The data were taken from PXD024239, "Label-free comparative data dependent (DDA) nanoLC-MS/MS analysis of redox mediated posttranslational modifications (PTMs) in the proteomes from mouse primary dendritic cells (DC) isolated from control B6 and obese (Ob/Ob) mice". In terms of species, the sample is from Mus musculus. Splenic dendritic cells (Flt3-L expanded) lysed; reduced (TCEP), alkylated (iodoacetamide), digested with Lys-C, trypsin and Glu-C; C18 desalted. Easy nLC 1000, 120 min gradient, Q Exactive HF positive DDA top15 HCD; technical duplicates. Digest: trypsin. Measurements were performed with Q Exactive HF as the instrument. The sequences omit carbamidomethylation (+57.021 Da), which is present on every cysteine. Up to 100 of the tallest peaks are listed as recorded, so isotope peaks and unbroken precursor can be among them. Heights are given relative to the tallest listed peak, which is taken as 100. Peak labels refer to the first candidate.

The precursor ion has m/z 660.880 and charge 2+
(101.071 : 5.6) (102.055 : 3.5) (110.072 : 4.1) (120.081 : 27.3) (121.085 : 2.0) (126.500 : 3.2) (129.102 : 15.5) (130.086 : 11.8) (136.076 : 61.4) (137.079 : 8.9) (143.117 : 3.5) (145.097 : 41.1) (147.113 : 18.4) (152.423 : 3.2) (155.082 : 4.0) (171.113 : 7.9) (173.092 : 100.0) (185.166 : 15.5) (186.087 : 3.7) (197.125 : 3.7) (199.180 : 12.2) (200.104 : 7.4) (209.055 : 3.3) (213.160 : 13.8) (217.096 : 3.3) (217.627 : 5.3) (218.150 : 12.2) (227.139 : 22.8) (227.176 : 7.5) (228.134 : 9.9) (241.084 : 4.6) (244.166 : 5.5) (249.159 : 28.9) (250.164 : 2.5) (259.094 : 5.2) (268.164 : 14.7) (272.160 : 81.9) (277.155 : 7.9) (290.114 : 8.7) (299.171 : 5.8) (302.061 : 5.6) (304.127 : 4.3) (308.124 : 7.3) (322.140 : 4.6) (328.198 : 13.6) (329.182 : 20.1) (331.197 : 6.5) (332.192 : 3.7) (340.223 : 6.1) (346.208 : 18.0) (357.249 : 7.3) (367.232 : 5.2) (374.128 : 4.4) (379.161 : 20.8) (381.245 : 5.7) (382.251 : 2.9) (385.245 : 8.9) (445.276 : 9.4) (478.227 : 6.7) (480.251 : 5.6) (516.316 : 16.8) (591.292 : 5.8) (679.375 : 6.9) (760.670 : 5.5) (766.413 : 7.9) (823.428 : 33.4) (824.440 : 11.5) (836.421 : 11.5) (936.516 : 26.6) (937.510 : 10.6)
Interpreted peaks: 101.071 imm. Q, 129.102 y1-H2O, 130.086 y1-NH3, 136.076 imm. Y, 137.079 imm. Y isotope, 143.117 int(AV-CO), 145.097 a2, 147.113 y1, 155.082 b2-H2O, 171.113 int(AV), 173.092 b2, 185.166 int(VL-CO), 199.180 int(LL-CO), 200.104 int(QA), 213.160 int(VL), 218.150 y2, 227.176 int(LL), 228.134 int(VQ), 244.166 a3, 272.160 b3, 290.114 int(GSY-H2O), 299.171 int(AVQ), 308.124 int(GSY), 322.140 int(SYA), 328.198 y3-H2O, 329.182 y3-NH3, 346.208 y3, 357.249 a4, 367.232 b4-H2O, 379.161 int(GSYA), 385.245 b4, 445.276 y4, 516.316 y5, 679.375 y6, 766.413 y7, 823.428 y8, 936.516 y9
Best hit: TAVLLGSYAVQAK [firm]
Modifications: none; Molecular formula: C60H101N15O18; Theoretical neutral mass: 1319.7449 Da; Explained intensity: 73%; Bond coverage: 11 of 12; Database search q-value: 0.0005; Protein: Ezrin (Ezr, P26040); Position in protein: 121-133; Observed mass: 1319.745 Da; Order not shown by the fragments: T1-A2